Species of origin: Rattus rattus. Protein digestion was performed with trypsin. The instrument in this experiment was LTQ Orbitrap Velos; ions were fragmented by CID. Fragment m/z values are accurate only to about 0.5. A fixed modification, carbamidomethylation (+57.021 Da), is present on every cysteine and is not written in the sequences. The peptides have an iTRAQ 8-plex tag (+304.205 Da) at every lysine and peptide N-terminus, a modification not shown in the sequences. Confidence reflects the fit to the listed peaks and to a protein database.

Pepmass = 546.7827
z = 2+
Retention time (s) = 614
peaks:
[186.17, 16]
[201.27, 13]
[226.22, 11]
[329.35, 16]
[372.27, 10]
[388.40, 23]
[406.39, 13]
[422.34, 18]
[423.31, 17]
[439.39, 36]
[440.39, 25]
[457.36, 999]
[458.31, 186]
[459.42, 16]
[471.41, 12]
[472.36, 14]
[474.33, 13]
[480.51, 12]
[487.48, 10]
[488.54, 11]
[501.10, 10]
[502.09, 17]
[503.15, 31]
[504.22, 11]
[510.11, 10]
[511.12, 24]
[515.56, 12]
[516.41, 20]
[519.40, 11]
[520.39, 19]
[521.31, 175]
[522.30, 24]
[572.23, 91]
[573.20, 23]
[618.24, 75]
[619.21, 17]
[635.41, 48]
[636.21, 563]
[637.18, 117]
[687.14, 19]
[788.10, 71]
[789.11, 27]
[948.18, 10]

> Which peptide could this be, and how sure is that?
TDDPQGR
Match confidence: very likely, 95%
Lower-ranked matches: none

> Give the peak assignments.
- y(4), 457.36
- b(3), 636.21
- y(4) M+1, 458.31
- b(2), 521.31
- b(3) M+1, 637.18
- y(5), 572.23
- b(3)-H2O, 618.24
- b(2)-H2O, 503.15
- b(2) M+1, 522.30
- y(5) M+1, 573.20
- b(3)-H2O M+1, 619.21
- b(2)-H2O M+1, 504.22